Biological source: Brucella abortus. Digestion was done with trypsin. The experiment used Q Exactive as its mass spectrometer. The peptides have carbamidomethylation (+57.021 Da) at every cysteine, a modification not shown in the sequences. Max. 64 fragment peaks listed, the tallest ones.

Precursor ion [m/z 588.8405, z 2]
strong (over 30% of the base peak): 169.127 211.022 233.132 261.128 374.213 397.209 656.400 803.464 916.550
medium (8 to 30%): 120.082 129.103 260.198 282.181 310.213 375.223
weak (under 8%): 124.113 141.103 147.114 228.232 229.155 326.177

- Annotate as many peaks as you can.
  - a2, 233.132
- y6, 656.400
- b3, 374.213
- PAID internal, 397.209
- b2, 261.128
- y7, 803.464
- y8, 916.550
- y2, 260.198
- y1-H2O, 129.103
- y3, 375.223
- Imm-F, 120.082
- PAI internal, 282.181
- b3-CH4SO, 310.213
- y1, 147.114

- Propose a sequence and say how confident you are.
  M(ox)ILFPAIDLK - 99%

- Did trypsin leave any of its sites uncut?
  None present.